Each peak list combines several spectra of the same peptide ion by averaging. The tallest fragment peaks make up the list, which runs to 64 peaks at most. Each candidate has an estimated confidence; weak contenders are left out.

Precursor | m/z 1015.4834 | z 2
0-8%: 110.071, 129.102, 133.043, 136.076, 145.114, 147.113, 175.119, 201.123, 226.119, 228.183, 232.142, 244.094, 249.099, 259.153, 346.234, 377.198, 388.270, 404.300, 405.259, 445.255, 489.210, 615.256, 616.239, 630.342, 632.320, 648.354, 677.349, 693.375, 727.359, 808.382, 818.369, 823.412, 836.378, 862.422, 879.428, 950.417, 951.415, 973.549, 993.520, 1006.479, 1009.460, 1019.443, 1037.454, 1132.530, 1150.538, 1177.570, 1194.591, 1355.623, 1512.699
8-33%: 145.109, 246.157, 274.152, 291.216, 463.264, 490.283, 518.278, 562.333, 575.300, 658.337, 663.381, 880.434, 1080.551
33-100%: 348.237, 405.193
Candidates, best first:
1. (itraq4)-EMLGTC(cam)NSIGC(cam)TVDGK(itraq4) 99%
PTMs: an iTRAQ 4-plex tag on the N-terminus, carbamidomethylation on C6, carbamidomethylation on C11 and an iTRAQ 4-plex tag on K16 | Molecular formula: C76[13C]6H140N22[15N]2O29S3 | Calculated monoisotopic mass: 2028.9522 Da | Share of listed intensity explained: 86% | Cleavages seen: 14 of 15 | Stretches of unproven order: T5-C6
Annotated peaks: 133.043 [immonium C(cam)], 145.109 [intact tag], 201.123 [int(SI)], 246.157 [a1], 274.152 [b1], 291.216 [y1], 348.237 [y2], 377.198 [a2], 405.193 [b2], 445.255 [y3-H2O], 463.264 [y3], 490.283 [a3], 518.278 [b3], 562.333 [y4], 575.300 [b4], 658.337 [b5-H2O], 663.381 [y5], 808.382 [a6], 818.369 [b6-H2O], 823.412 [y6], 836.378 [b6], 862.422 [y7-H2O], 880.434 [y7], 950.417 [b7], 951.415 [b7 isotope], 993.520 [y8], 1006.479 [parent-H2O++], 1009.460 [a8], 1019.443 [b8-H2O], 1037.454 [b8], 1080.551 [y9], 1132.530 [b9-H2O], 1150.538 [b9], 1177.570 [y10-NH3], 1194.591 [y10], 1512.699 [y13]

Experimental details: The sample is from Plasmodium falciparum. Fragmentation = HCD.